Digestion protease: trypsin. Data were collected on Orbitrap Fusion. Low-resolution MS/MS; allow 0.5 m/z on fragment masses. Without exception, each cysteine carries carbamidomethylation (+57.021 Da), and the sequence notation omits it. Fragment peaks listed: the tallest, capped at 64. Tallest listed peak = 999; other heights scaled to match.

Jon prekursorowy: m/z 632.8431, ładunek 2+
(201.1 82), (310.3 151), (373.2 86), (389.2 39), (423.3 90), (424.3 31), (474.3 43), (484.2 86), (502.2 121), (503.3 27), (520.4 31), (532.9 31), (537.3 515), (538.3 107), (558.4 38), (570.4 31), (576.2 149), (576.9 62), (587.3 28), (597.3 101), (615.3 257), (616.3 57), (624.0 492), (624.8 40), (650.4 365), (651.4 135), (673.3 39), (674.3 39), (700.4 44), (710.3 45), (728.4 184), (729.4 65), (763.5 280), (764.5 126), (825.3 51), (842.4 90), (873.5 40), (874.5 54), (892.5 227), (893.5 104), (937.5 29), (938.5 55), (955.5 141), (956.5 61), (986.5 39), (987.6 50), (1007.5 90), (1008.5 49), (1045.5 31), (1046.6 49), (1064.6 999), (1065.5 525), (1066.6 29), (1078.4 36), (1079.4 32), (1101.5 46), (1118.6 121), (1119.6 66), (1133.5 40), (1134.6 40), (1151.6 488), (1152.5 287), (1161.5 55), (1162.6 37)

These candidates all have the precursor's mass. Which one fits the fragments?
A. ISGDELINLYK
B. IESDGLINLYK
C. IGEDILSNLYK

Choose A, ISGDELINLYK. The matched b and y ions number 19 for A, 13 for B and 10 for C.

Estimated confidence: 99%
Ions assigned: y2 310.3, y3 423.3, y4 537.3, y5 650.4, y6 763.5, y7 892.5, y8 1007.5, y9 1064.6, y9^2 532.9, y10 1151.6, y10^2 576.2, b2 201.1, b4 373.2, b5 502.2, b6 615.3, b7 728.4, b8 842.4, b9 955.5, b10 1118.6, y4-NH3 520.4, y7-H2O 874.5, y9-H2O 1046.6, y10-H2O 1133.5, b5-H2O 484.2, b6-H2O 597.3, b7-H2O 710.3, b8-NH3 825.3, b9-H2O 937.5, b9-NH3 938.5, b10-NH3 1101.5, a5 474.3, a6 587.3, a7 700.4, p-H2O^2 624.0, y3 13C 424.3, b5 13C 503.3, y4 13C 538.3, b6 13C 616.3, y5 13C 651.4, b7 13C 729.4, y6 13C 764.5, y7 13C 893.5, b9 13C 956.5, y8 13C 1008.5, y9 13C 1065.5, b10 13C 1119.6, y10 13C 1152.5